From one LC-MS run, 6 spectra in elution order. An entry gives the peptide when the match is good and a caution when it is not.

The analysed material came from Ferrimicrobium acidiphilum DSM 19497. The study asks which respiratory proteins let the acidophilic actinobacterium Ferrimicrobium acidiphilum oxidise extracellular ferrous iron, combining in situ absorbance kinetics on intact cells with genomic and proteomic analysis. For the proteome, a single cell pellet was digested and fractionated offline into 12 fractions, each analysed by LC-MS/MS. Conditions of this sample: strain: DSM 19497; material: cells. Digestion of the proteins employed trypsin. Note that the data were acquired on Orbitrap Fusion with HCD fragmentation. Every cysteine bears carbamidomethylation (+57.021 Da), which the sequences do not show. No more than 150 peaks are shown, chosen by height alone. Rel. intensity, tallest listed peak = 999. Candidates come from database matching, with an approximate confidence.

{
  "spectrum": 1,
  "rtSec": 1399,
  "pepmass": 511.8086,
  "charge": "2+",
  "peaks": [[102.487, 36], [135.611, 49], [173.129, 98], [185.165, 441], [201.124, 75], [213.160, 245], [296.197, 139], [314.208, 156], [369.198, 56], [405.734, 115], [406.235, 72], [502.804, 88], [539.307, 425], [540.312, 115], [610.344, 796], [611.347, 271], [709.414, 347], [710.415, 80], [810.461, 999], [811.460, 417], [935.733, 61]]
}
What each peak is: 369.198 -> y3+; 539.307 -> y5+; 610.344 -> y6+; 709.414 -> y7+; 810.461 -> y8+; 405.734 -> y8++; 213.160 -> b2+; 314.208 -> b3+; 296.197 -> b3-H2O+; 185.165 -> a2+; 502.804 -> prec-H2O++; 173.129 -> int TV-CO; 201.124 -> int TV; 406.235 -> y8++ iso1; 540.312 -> y5+ iso1; 611.347 -> y6+ iso1; 710.415 -> y7+ iso1; 811.460 -> y8+ iso1
First choice: VLTVAGLGHR (confidence 99%)

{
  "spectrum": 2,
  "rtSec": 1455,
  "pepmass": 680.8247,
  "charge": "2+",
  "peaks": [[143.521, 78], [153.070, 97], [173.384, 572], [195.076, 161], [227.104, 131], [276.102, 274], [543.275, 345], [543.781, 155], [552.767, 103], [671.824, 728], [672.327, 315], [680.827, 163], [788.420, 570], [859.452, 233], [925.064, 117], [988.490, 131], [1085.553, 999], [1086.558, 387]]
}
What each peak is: 788.420 -> y8+; 859.452 -> y9+; 988.490 -> y10+; 1085.553 -> y11+; 543.275 -> y11++; 276.102 -> b2+; 671.824 -> prec-H2O++; 680.827 -> prec++; 227.104 -> int PE; 543.781 -> y11++ iso1; 672.327 -> prec-H2O++ iso1; 1086.558 -> y11+ iso1
First choice: QM(ox)PEAPSLAN(deam)SAK (confidence 75%)

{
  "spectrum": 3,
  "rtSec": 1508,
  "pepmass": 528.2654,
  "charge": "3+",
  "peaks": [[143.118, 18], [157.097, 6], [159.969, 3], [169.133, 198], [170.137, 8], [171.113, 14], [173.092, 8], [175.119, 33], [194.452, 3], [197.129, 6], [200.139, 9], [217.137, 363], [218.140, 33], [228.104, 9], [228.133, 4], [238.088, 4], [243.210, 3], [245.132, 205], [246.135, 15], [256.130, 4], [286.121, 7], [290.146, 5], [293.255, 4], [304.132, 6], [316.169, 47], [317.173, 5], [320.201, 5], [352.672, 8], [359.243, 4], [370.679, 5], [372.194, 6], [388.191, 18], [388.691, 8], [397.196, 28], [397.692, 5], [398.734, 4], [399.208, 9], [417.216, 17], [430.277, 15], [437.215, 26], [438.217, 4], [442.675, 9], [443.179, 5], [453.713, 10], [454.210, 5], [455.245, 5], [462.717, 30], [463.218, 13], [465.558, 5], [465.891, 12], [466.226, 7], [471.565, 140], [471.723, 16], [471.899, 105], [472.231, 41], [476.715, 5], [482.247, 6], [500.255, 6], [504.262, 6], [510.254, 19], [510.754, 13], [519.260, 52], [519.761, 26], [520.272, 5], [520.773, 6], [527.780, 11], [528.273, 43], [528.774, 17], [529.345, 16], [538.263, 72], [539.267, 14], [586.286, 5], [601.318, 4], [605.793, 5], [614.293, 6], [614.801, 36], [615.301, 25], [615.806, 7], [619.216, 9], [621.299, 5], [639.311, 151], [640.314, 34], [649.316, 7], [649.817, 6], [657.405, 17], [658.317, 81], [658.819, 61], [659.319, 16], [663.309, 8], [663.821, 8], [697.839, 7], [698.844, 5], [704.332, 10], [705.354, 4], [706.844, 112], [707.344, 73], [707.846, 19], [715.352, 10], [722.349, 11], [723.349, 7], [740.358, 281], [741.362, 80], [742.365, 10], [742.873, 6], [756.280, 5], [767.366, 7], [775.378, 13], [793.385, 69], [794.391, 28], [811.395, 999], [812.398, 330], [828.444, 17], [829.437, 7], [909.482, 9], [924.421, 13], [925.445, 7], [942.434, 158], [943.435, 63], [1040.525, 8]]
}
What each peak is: 175.119 -> y1+; 359.243 -> y3+; 430.277 -> y4+; 657.405 -> y6+; 455.245 -> y8++; 1040.525 -> y9+; 520.773 -> y9++; 586.286 -> y10++; 614.801 -> y11++; 658.317 -> y12++; 706.844 -> y13++; 471.565 -> y13+++; 171.113 -> b2+; 605.793 -> y11-H2O++; 649.316 -> y12-H2O++; 697.839 -> y13-H2O++; 143.118 -> a2+; 471.899 -> y13+++ iso1; 472.231 -> y13+++ iso2; 615.301 -> y11++ iso1; 615.806 -> y11++ iso2; 649.817 -> y12-H2O++ iso1; 658.819 -> y12++ iso1; 659.319 -> y12++ iso2; 707.344 -> y13++ iso1; 707.846 -> y13++ iso2
First choice: VAPSGMMDHQVAAIR (confidence 90%)

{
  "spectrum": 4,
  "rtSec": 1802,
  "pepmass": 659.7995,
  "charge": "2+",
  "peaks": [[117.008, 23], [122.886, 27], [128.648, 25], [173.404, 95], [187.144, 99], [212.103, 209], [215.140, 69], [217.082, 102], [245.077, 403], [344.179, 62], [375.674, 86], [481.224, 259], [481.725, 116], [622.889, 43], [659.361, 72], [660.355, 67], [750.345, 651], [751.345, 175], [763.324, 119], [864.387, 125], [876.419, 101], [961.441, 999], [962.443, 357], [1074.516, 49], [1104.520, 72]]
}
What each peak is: 750.345 -> y6+; 375.674 -> y6++; 864.387 -> y7+; 961.441 -> y8+; 481.224 -> y8++; 1074.516 -> y9+; 245.077 -> b2+; 217.082 -> a2+; 212.103 -> int PN; 481.725 -> y8++ iso1; 751.345 -> y6+ iso1; 962.443 -> y8+ iso1
First choice: DELPNPGEYQ(deam)R (confidence 80%)

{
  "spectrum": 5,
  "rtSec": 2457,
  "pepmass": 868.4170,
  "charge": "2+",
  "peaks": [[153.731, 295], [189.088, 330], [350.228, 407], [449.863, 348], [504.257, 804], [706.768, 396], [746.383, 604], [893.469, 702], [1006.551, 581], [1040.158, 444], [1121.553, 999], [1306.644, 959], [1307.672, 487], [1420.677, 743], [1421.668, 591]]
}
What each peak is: 504.257 -> y4+; 746.383 -> y6+; 893.469 -> y7+; 1006.551 -> y8+; 1121.553 -> y9+; 1306.644 -> y11+; 1420.677 -> y12+; 189.088 -> a2+; 1421.668 -> y12+ iso1
First choice: DTVNGQDLFELGNWK (confidence 99%)

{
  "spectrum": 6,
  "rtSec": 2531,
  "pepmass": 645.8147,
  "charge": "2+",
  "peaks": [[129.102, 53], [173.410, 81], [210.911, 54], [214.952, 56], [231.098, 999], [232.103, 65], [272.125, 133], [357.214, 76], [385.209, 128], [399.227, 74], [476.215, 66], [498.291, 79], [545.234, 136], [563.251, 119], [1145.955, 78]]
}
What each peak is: 231.098 -> y2+; 272.125 -> b3+; 385.209 -> b4+; 498.291 -> b5+; 129.102 -> a2+; 357.214 -> a4+; 232.103 -> y2+ iso1
First choice: GVDLISFAAGEPD (confidence 90%)